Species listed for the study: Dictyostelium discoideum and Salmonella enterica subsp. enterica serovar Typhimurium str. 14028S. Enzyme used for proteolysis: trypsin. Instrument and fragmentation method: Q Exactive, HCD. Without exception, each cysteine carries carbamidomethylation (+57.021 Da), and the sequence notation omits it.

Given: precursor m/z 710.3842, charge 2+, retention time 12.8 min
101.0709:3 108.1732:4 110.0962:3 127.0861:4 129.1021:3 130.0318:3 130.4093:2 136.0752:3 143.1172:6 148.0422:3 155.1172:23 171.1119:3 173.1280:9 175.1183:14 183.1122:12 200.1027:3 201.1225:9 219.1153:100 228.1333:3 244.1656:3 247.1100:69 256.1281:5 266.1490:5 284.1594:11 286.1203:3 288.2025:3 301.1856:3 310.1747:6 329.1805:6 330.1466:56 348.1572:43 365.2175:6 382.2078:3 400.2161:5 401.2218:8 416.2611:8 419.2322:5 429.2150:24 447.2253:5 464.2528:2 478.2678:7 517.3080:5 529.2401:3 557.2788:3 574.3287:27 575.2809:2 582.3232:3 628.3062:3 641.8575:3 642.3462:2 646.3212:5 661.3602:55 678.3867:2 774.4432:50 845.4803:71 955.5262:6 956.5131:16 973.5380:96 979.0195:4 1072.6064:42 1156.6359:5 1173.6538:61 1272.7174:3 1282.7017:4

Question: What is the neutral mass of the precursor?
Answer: 1418.754 Da, where the mass equals 2 times (m/z − 1.00728).

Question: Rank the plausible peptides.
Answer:
1) M(+15.99)VTVQALSGTGALR (very strong)

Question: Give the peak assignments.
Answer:
- 175.12: y1
- 288.20: y2
- 416.26: y4
- 517.31: y5
- 574.33: y6
- 661.36: y7
- 774.44: y8
- 845.48: y9
- 973.54: y10
- 1072.61: y11
- 1173.65: y12
- 1272.72: y13
- 247.11: b2
- 348.16: b3
- 447.23: b4
- 575.28: b5
- 646.32: b6
- 955.53: y10-H2O
- 956.51: y10-NH3
- 478.27: y10-H2O^2+
- 1156.64: y12-NH3
- 183.11: b2-CH4SO
- 284.16: b3-CH4SO
- 330.15: b3-H2O
- 429.22: b4-H2O
- 557.28: b5-H2O
- 582.32: b6-CH4SO
- 628.31: b6-H2O
- 219.12: a2
- 419.23: a4
- 678.39: precursor-CH4SO^2+
- 173.13: int(VT-CO)
- 200.10: int(QA)
- 201.12: int(VT)
- 228.13: int(VQ)
- 329.18: int(TVQ)
- 400.22: int(TVQA)
- 101.07: immonium Q

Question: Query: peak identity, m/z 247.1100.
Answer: The signal at m/z 247.1100 corresponds to b2, namely the first 2 residues (MV), charge 1+.